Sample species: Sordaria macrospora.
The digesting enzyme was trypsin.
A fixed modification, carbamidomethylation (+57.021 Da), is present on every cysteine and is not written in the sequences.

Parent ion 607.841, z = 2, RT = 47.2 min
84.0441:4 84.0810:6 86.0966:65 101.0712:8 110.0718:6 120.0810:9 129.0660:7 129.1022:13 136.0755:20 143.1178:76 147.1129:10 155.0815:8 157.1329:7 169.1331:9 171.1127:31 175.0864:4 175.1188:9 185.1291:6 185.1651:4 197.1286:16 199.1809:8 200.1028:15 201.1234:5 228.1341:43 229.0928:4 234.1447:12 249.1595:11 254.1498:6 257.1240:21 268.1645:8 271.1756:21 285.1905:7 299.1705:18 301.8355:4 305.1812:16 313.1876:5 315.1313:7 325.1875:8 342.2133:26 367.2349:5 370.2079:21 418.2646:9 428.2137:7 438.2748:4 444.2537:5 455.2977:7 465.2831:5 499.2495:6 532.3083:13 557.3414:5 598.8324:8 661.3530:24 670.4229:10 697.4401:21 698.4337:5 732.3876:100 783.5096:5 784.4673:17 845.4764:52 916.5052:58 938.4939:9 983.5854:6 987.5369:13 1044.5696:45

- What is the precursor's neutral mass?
  1213.667 Da = 2 × (m/z − 1.00728).

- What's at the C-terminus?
  It is lysine (K).

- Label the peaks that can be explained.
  {"y1 +K": 147.1129, "y2 +S": 234.1447, "y3 +A": 305.1812, "y4 +L": 418.2646, "y5 +N": 532.3083, "y6 +E": 661.3530, "y7 +A": 732.3876, "y8 +I": 845.4764, "y9 +A": 916.5052, "y10 +A": 987.5369, "y11 +G": 1044.5696, "b2 +GI": 171.1127, "b3 +G": 228.1341, "b4 +A": 299.1705, "b5 +A": 370.2079, "y1-H2O": 129.1022, "b6-H2O": 465.2831, "a2": 143.1178, "a4": 271.1756, "a5": 342.2133, "precursor-H2O 2+": 598.8324, "int. GA-CO": 101.0712, "int. GA": 129.0660, "int. AI-CO": 157.1329, "int. AI": 185.1291, "int. GAA": 200.1028, "int. IGAA": 313.1876, "int. AEN": 315.1313, "int. IAEN": 428.2137, "immonium E-H2O": 84.0441, "immonium K-NH3": 84.0810, "immonium L/I": 86.0966}

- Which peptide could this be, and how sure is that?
  GIGAAIAENLASK 0.99

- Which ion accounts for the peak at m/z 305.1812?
  That's y3 at m/z 305.1812, in other words the last 3 residues (ASK), charge 1+.

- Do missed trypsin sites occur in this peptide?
  No, none.